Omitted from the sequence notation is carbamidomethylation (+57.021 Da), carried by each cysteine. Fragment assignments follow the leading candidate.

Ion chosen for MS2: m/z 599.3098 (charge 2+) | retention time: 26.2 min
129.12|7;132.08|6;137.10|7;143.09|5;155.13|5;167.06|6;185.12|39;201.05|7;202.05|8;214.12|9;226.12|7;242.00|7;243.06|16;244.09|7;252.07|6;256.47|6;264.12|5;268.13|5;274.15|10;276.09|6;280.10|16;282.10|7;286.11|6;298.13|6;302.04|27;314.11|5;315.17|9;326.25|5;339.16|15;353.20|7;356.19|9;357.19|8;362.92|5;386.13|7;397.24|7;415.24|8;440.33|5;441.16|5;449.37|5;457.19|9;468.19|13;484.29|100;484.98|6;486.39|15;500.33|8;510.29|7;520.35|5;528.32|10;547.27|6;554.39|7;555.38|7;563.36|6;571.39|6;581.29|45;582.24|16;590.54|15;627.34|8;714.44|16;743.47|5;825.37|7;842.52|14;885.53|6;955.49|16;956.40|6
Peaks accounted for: {"484.29": "b4", "243.06": "b2", "955.49": "y9", "714.44": "y7", "339.16": "b3-17", "590.54": "parent-18^2", "842.52": "y8", "528.32": "y5", "457.19": "y4", "315.17": "y2", "356.19": "b3", "627.34": "y6", "137.10": "y1-18", "510.29": "y5-18", "226.12": "b2-17", "386.13": "y3", "825.37": "y8-17", "956.40": "y9 isotope", "298.13": "y2-17", "571.39": "b5", "155.13": "y1"}
Call: NQLQSVAAACK(+8) - 0.99
Chemical formula: C42[13C]6H84N14[15N]2O17S; Calculated monoisotopic mass: 1196.6063 Da; Matched intensity: 43%; Bonds covered: 9 of 10; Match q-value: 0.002; Protein match: E3 ubiquitin-protein ligase UBR4 (UBR4, Q5T4S7); Position in protein: 95-105

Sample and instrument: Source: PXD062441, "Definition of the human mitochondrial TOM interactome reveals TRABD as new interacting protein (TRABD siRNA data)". Sample origin: Homo sapiens. Peptides were generated by digestion with trypsin. The fragmentation method was HCD, and the measurements were made on Orbitrap Ascend. Expect fragment mass errors of up to 0.5 m/z.